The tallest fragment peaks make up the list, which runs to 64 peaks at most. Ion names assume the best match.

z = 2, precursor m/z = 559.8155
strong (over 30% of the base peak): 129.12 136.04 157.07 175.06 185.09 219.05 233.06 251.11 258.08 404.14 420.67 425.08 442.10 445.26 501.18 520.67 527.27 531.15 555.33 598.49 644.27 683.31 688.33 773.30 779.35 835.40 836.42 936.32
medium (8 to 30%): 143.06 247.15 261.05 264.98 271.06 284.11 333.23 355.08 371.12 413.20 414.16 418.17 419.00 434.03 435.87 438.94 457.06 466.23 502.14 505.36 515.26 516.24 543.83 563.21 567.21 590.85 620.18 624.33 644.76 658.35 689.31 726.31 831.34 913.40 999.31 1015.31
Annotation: {"185.09": "b2", "688.33": "y6", "835.40": "y7", "129.12": "y1-H2O", "836.42": "y7 13C", "157.07": "a2", "689.31": "y6 13C", "413.20": "b4-H2O", "284.11": "b3", "418.17": "y7++", "371.12": "y3-NH3"}
Proposed sequence: LAVM(+15.99)ATQLQK
Probability correct: 90%
Close rivals: n/a
Modified residues: oxidation on M4 | Calculated mass: 1117.6165 Da | Share of listed intensity explained: 19% | Bond coverage: 3 of 9 | From protein: 3-phosphoshikimate 1-carboxyvinyltransferase (aroA, Q10VA4) | Position in protein: 377-386 | Species: Trichodesmium erythraeum | Stretches of unproven order: L1-A2, A5-K10

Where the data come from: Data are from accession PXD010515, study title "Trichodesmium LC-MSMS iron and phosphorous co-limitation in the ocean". Species: Trichodesmium erythraeum IMS101. Sample details: strain: IMS101. The digestion used trypsin. Spectra were acquired on Orbitrap Fusion. Low-resolution MS/MS; allow 0.5 m/z on fragment masses.